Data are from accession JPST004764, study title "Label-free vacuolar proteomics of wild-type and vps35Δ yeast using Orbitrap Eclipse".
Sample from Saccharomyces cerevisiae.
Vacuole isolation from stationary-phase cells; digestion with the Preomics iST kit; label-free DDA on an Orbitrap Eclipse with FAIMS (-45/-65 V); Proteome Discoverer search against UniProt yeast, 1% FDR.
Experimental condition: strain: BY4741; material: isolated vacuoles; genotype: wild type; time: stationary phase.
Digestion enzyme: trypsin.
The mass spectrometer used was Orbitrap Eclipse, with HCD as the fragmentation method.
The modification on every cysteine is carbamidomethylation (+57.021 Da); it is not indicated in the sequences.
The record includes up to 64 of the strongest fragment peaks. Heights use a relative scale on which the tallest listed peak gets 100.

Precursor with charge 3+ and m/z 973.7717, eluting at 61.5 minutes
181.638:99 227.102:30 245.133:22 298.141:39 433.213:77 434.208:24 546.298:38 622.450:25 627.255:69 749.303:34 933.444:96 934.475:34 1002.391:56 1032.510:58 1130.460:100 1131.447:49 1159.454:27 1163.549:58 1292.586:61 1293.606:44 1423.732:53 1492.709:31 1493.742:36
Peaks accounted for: PE internal (227.102), y4 (433.213), y5 (546.298), b6 (627.255), b14-NH3++ (749.303), y8 (933.444), b9 (1002.391), y9 (1032.510), b10 (1130.460), y10 (1163.549), y11 (1292.586), y13 (1492.709)
Leading candidate: DAGHM(ox)VPYDQPEASLEMVNSWISGNR [probable, 90%]
Mods: oxidation on M5
Monoisotopic mass: 2918.2963 Da
Precursor error: -1.1 ppm
Intensity explained: 61%
Cleavages seen: 10 of 25
Protein: Vacuolar serine-type carboxypeptidase ATG42 (ATG42, P38109)
Position in protein: 471-496
Taxon: Saccharomyces cerevisiae
Observed mass: 2918.293 Da
Residues the ladder does not order: D1-V6, P7-D9, P11-A13, S14-L15, N19-W21, S23-R26